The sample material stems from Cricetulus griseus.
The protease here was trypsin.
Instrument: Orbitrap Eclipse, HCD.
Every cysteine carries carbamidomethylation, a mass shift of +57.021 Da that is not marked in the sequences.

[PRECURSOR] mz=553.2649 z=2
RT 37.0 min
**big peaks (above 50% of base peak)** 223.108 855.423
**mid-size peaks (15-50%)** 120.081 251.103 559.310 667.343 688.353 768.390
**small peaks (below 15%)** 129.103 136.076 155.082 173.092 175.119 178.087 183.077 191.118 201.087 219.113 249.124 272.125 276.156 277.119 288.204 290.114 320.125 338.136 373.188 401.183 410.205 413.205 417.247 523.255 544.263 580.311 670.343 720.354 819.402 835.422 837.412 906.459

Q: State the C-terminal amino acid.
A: R (arginine).

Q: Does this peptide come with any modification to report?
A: No, nothing to report.

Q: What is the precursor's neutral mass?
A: 1104.515 Da, calculated as (m/z − 1.00728) × 2.

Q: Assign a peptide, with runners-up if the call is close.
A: SYSTSYELR
Estimated probability: 0.99

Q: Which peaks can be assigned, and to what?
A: 223.108 a2; 855.423 y7; 251.103 b2; 667.343 y5; 768.390 y6; 136.076 imm(Y); 580.311 y4; 288.204 y2; 175.119 y1; 544.263 parent-H2O++; 837.412 y7-H2O; 417.247 y3; 338.136 b3; 320.125 b3-H2O
Likely also present: EAAFEPSVEK, charge 2, m/z 553.77; its peaks: 201.087 b2; 272.125 b3; 276.156 y2; 559.310 y5; 688.353 y6; 835.422 y7; 906.459 y8